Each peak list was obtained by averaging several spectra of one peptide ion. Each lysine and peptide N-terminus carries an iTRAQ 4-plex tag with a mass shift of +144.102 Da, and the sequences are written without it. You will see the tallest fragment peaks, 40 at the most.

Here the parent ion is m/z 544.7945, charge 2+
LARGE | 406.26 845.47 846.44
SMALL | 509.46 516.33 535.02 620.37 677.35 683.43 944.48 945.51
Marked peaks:
* 406.26 = y4
* 620.37 = y6
* 677.35 = y7
* 845.47 = y9
* 683.43 = b6
* 846.44 = y9 isotope
Possible sequences:
#1 VPAGVDSGSR: strong, 90%
Molecular formula: C42[13C]3H77N14[15N]O16 | Calculated mass: 1087.5744 Da | Intensity explained: 91% | Bond coverage: 4 of 9 | Protein match: Chaperone protein dnaJ A6, chloroplastic (DJA6, Q9SJZ7) | Species: Arabidopsis thaliana

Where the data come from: The analysed material came from Arabidopsis thaliana. Fragmentation technique: CID. Expect fragment mass errors of up to 0.5 m/z.